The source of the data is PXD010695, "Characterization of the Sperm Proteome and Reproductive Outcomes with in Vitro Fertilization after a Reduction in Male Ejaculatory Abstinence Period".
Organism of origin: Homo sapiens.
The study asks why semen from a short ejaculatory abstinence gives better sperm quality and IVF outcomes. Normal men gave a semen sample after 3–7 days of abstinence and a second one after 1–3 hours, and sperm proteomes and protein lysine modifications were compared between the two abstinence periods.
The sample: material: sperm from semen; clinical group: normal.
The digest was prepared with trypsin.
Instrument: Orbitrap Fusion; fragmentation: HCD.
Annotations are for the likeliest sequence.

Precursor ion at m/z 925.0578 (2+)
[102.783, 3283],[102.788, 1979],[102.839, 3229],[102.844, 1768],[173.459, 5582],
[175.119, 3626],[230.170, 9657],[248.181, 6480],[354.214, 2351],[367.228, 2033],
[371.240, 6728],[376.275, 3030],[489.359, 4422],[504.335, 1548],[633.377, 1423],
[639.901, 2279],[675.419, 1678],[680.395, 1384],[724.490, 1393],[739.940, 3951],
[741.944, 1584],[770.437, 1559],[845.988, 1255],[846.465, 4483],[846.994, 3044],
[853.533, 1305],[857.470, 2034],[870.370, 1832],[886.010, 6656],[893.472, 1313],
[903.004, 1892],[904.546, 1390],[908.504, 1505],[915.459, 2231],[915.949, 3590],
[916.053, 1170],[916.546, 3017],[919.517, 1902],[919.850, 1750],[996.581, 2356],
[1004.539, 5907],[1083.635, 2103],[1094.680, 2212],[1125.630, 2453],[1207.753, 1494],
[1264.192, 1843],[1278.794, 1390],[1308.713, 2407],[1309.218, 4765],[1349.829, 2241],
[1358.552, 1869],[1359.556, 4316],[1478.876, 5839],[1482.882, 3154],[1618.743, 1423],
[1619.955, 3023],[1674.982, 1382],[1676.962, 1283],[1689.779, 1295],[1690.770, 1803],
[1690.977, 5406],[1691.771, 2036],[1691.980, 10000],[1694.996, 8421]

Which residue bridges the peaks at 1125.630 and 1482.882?
The distance between the peaks is 357.252, which fits the residue mass of lysine (K) with a TMT 6/10/11-plex tag, 357.258.

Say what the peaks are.
175.119 (y1), 371.240 (y3), 996.581 (y9), 1125.630 (y10), 1482.882 (y11), 741.944 (y11^2+), 367.228 (b1), 724.490 (b2), 853.533 (b3), 1094.680 (b5), 1207.753 (b6), 1278.794 (b7), 639.901 (b7^2+), 1349.829 (b8), 675.419 (b8^2+), 1478.876 (b9), 739.940 (b9^2+), 1674.982 (b11), 354.214 (y3-17), 916.053 (prec-18^2+), 916.546 (prec-17^2+), 230.170 (whole tag)

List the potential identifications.
[+229.1629]-HK[+229.1629]EQLLAAEPVR - very strong

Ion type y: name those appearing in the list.
y1, y3, y9, y10 and y11.